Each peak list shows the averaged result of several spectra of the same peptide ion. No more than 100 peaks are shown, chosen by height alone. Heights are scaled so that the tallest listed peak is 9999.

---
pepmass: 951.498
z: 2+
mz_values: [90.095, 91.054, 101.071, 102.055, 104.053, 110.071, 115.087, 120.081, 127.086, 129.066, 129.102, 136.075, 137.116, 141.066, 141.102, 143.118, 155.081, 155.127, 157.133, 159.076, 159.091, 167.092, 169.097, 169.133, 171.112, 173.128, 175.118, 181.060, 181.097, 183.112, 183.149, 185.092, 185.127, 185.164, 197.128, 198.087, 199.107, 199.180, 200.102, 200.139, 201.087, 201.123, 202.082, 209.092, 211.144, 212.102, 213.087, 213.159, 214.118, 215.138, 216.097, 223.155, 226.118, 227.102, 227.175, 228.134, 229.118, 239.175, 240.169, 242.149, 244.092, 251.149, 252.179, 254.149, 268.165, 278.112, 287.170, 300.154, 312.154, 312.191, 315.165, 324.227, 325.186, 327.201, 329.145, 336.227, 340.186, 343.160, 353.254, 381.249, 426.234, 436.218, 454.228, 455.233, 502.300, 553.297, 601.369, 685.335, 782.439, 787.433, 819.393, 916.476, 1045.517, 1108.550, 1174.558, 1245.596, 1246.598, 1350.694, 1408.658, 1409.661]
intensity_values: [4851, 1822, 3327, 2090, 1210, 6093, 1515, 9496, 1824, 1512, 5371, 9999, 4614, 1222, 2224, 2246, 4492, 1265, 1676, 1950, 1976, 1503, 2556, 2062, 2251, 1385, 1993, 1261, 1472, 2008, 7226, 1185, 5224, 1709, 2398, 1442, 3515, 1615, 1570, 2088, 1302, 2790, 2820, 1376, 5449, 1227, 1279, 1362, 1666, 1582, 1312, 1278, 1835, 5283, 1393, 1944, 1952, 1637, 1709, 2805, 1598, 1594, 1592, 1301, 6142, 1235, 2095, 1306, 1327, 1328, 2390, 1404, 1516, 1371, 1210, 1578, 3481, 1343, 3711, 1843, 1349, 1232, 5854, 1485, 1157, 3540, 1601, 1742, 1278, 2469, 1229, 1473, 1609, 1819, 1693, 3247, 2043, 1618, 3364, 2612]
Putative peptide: LGPLLYAEEEGEVFLGR[+10.0083]
Reliability: 0.99
Mods: a heavy SILAC label on R17
Elemental formula: C81[13C]6H134N16[15N]4O27
Share of listed intensity explained: 29%
Source protein: ATP-dependent zinc metalloprotease FtsH (ftsH, P0AAI3)
Species: Escherichia coli
Explained peaks: y(1) 185.127, y(2) 242.149, y(4) 502.300, y(5) 601.369, y(7) 787.433, y(8) 916.476, y(9) 1045.517, y(10) 1174.558, y(11) 1245.596, y(12) 1408.658, b(2) 171.112, b(3) 268.165, b(4) 381.249, a(2) 143.118, a(3) 240.169, a(4) 353.254, internal PLL 324.227, E immonium 102.055, F immonium 120.081, Y immonium 136.075, y(11) iso1 1246.598, y(12) iso1 1409.661

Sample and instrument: The sample comes from Escherichia coli. Fragment ions were generated by HCD.